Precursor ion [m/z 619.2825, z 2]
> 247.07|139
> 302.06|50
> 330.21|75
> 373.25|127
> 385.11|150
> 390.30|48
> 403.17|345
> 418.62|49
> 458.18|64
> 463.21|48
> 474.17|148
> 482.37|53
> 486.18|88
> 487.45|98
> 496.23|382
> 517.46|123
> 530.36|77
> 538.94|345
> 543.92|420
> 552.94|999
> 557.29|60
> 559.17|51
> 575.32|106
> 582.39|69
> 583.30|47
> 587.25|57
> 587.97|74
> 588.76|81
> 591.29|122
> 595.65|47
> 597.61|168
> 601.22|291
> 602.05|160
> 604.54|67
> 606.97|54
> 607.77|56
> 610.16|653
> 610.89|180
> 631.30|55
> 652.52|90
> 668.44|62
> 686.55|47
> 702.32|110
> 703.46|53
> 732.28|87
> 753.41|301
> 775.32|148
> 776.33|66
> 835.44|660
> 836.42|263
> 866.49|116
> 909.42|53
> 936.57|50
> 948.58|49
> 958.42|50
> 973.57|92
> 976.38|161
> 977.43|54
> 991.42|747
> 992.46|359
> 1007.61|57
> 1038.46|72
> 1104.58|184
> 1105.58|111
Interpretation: ADDTPFKSEID
Reliability: almost certain, 99%
Modifications: none | Theoretical neutral mass: 1236.5510 Da | Precursor error: -0.5 ppm | Explained intensity: 55% | Cleavages seen: 6 of 10 | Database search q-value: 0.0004 | Precursor neutral mass: 1236.550 Da | Order not fixed by the main ion series: A1-D3, P5-F6, S8-E9
Peak assignments:
> 247.07|139 (y(2)+)
> 302.06|50 (b(3)+)
> 330.21|75 (none)
> 373.25|127 (none)
> 385.11|150 (b(4)-H2O+)
> 390.30|48 (none)
> 403.17|345 (b(4)+)
> 418.62|49 (none)
> 458.18|64 (none)
> 463.21|48 (y(4)+)
> 474.17|148 (none)
> 482.37|53 (none)
> 486.18|88 (none)
> 487.45|98 (none)
> 496.23|382 (b(9)++)
> 517.46|123 (y(9)-H2O++)
> 530.36|77 (none)
> 538.94|345 (none)
> 543.92|420 (none)
> 552.94|999 (b(10)++)
> 557.29|60 (none)
> 559.17|51 (none)
> 575.32|106 (none)
> 582.39|69 (none)
> 583.30|47 (none)
> 587.25|57 (none)
> 587.97|74 (none)
> 588.76|81 (none)
> 591.29|122 (y(5)+)
> 595.65|47 (none)
> 597.61|168 (none)
> 601.22|291 (none)
> 602.05|160 (none)
> 604.54|67 (none)
> 606.97|54 (none)
> 607.77|56 (none)
> 610.16|653 (parent-H2O++)
> 610.89|180 (none)
> 631.30|55 (none)
> 652.52|90 (none)
> 668.44|62 (none)
> 686.55|47 (none)
> 702.32|110 (none)
> 703.46|53 (none)
> 732.28|87 (none)
> 753.41|301 (none)
> 775.32|148 (b(7)+)
> 776.33|66 (b(7)+ M+1)
> 835.44|660 (y(7)+)
> 836.42|263 (y(7)+ M+1)
> 866.49|116 (none)
> 909.42|53 (none)
> 936.57|50 (y(8)+)
> 948.58|49 (none)
> 958.42|50 (none)
> 973.57|92 (none)
> 976.38|161 (none)
> 977.43|54 (none)
> 991.42|747 (b(9)+)
> 992.46|359 (b(9)+ M+1)
> 1007.61|57 (none)
> 1038.46|72 (none)
> 1104.58|184 (b(10)+)
> 1105.58|111 (b(10)+ M+1)

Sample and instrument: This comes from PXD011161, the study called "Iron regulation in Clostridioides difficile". In terms of species, the sample is from Clostridioides difficile 050-P50-2011. Sample details: material: cells (cytoplasmic proteome); genotype: wild type; treatment: high iron; dose: 15 µM iron; time: exponential growth phase; medium: Clostridium difficile minimal medium (CDMM). Protease: trypsin. MS/MS on LTQ Orbitrap Elite, fragmentation by CID. Expect fragment mass errors of up to 0.5 m/z.